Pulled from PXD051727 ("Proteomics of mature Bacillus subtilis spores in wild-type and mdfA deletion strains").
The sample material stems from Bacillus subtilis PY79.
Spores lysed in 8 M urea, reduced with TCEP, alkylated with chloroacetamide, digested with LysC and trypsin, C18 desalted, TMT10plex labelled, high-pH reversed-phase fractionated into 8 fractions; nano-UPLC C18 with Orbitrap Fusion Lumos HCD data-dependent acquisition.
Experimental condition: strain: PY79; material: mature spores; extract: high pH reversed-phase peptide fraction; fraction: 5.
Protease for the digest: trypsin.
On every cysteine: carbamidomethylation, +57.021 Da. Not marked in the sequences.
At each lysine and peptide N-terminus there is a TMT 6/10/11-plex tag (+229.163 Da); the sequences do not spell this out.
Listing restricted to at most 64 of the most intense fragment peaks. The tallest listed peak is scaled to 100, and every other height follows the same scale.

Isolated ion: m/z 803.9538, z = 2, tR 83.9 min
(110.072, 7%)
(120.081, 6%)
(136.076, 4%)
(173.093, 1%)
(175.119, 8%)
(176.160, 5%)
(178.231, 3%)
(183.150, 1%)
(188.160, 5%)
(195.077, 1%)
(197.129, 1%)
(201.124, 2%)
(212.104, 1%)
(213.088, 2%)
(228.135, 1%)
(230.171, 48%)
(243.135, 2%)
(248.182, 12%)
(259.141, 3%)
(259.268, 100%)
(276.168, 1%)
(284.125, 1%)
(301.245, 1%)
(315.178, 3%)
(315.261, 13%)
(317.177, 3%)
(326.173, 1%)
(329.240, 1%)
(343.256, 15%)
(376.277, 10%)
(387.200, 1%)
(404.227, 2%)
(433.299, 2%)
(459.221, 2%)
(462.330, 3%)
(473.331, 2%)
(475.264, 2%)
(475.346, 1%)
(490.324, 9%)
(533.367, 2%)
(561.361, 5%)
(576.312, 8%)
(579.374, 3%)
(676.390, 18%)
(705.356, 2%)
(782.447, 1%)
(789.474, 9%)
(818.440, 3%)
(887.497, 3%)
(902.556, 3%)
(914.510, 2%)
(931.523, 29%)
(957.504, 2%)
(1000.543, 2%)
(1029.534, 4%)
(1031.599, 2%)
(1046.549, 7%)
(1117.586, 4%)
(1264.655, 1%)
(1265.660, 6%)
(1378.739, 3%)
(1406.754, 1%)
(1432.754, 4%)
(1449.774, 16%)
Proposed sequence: LFAN[Deamidated]LLETAGATR
Estimated confidence: very high, 99%
PTMs: deamidation on N4
Elemental formula: C69[13C]4H120N17[15N]O22
Error: +0.1 ppm
Explained intensity: 49%
Cleavages seen: 11 of 12
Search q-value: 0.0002
From protein: Ribose-phosphate pyrophosphokinase (prs, P14193)
Protein positions: 117-129
Organism: Bacillus subtilis
Neutral mass: 1605.893 Da
Order not shown by the fragments: G10-A11
Assigned peaks: 120.081 (immonium F), 175.119 (y1), 230.171 (intact tag), 259.141 (y2-17), 276.168 (y2), 315.261 (a1), 343.256 (b1), 387.200 (y4-17), 404.227 (y4), 462.330 (a2), 475.264 (y5), 490.324 (b2), 533.367 (a3), 561.361 (b3), 576.312 (y6), 676.390 (b4), 705.356 (y7), 789.474 (b5), 818.440 (y8), 902.556 (b6), 931.523 (y9), 1029.534 (y10-17), 1031.599 (b7), 1046.549 (y10), 1117.586 (y11), 1264.655 (y12)